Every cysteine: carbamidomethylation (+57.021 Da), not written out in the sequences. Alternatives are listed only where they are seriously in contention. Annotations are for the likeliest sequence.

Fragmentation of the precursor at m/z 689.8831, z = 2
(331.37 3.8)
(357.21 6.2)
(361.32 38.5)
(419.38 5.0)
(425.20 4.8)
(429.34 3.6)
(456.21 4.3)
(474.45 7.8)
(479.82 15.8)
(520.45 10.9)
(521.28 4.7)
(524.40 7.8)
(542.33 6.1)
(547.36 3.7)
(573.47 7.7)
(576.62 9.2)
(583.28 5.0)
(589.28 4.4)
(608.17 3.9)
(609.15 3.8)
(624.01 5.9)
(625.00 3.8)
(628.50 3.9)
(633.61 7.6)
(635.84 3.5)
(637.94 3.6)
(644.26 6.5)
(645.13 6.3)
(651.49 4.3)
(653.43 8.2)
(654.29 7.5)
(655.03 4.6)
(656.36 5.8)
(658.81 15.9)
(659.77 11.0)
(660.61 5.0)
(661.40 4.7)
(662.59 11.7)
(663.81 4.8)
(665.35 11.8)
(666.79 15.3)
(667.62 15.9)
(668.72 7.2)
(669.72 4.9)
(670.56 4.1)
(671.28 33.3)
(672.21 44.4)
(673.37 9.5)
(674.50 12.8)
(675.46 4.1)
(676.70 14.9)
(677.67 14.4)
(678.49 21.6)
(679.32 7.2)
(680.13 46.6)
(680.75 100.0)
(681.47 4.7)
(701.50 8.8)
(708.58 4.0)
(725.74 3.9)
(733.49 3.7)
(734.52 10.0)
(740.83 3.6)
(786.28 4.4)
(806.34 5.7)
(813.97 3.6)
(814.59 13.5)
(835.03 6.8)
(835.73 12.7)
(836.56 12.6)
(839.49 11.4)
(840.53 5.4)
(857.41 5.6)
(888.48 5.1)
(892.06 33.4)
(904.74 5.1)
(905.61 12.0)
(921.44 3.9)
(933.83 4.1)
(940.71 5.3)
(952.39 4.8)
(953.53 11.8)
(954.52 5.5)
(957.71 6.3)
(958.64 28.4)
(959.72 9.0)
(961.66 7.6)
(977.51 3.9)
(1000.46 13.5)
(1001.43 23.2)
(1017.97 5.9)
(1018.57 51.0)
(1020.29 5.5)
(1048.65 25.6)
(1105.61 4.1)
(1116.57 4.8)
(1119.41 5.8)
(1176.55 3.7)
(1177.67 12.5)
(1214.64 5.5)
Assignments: 361.32 y3, 474.45 y4, 573.47 y5, 701.50 y6, 814.59 y7, 961.66 y8, 1048.65 y9, 1177.67 y10, 678.49 b6, 806.34 b7, 905.61 b8, 1018.57 b9, 547.36 b5-H2O, 888.48 b8-NH3, 1000.46 b9-H2O, 1214.64 b11-H2O, 680.75 prec-H2O²⁺, 679.32 b6 13C
Sequence: NSESFLQVLTLK
P(correct): 99%
Formula: C62H103N15O20 | Calculated mass: 1377.7504 Da | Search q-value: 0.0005 | Protein match: Serine/threonine-protein kinase PKH3 (PKH3, Q03306) | Residues: 550-561 | Species: Saccharomyces cerevisiae | Stretches of unproven order: N1-S2, T10-K12

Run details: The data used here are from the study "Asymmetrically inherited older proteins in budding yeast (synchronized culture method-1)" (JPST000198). This one is from Saccharomyces cerevisiae. Experimental condition: material: mother cells; treatment: alpha-factor synchronization; time: one cell cycle after G1 release; fraction: fraction 9. The protease here was trypsin. Acquisition was done on LTQ Orbitrap. Fragment m/z values are accurate only to about 0.5.